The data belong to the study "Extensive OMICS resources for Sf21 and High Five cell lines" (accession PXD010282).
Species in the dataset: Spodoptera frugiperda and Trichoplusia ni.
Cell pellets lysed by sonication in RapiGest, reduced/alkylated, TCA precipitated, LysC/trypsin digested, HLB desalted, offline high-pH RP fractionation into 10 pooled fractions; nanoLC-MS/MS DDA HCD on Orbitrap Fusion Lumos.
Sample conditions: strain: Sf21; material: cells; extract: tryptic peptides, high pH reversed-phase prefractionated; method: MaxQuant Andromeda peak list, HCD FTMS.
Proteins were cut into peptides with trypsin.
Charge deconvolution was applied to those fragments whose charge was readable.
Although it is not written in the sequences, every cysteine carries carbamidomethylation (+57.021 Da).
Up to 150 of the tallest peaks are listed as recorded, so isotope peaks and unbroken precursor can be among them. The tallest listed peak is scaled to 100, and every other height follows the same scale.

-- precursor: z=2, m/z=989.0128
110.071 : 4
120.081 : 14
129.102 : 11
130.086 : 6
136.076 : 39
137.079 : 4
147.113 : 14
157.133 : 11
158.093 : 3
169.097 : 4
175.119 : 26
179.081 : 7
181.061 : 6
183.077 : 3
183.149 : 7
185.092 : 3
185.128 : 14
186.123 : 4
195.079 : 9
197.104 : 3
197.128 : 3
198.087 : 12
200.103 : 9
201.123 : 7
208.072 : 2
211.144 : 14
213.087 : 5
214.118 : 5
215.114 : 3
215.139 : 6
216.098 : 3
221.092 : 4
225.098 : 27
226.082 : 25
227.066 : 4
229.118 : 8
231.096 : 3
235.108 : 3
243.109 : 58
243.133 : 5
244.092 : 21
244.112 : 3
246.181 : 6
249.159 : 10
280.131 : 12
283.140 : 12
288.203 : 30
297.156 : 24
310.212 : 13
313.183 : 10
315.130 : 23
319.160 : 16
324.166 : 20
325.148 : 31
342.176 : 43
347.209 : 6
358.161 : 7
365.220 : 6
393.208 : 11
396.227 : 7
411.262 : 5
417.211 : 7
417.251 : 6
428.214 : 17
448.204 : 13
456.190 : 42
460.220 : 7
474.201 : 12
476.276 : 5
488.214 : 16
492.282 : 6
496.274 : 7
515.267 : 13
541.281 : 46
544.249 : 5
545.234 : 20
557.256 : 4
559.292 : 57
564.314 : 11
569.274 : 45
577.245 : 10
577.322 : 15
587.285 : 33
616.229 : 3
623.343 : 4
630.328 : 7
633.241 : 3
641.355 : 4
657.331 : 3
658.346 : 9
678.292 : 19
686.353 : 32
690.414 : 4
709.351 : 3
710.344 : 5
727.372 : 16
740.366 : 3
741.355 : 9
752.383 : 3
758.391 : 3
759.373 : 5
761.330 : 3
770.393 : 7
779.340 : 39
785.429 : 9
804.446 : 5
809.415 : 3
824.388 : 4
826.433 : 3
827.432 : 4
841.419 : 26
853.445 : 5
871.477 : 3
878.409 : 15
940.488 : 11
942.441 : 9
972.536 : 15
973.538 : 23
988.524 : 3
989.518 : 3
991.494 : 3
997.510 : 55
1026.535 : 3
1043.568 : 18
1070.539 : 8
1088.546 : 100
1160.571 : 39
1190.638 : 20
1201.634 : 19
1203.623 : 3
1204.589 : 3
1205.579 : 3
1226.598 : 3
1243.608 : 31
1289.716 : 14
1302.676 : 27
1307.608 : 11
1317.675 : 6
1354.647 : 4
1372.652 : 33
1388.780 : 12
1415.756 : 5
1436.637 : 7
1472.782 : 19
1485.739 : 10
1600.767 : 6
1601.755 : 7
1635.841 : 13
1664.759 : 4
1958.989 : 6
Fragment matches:
* 147.113 = y1
* 319.160 = y3
* 448.204 = y4
* 577.245 = y5
* 678.292 = y6
* 779.340 = y7
* 878.409 = y8
* 991.494 = y9
* 1088.546 = y10
* 1201.634 = y11
* 1302.676 = y12
* 1415.756 = y13
* 1472.782 = y14
* 1635.841 = y15
* 243.109 = b2
* 342.176 = b3
* 129.102 = y1-H2O
* 130.086 = y1-NH3
* 761.330 = y7-H2O
* 1070.539 = y10-H2O
* 809.415 = y15-H2O²⁺
* 225.098 = b2-H2O
* 226.082 = b2-NH3
* 324.166 = b3-H2O
* 325.148 = b3-NH3
* 488.214 = b4-NH3
* 544.249 = b5-H2O
* 545.234 = b5-NH3
* 657.331 = b6-H2O
* 759.373 = b7-NH3
* 215.114 = a2
* 310.212 = int(PLV)
* 411.262 = int(PLVT)
* 136.076 = immonium Y
* 137.079 = immonium Y isotope
* 244.112 = b2 isotope
Best match: QNVYGLTLPLVTTEEGDK [firm, 99%]
Mass error: +0.4 ppm | Explained intensity: 35% | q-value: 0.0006 | Observed mass: 1976.011 Da | Residues the ladder does not order: Q1-N2, G16-D17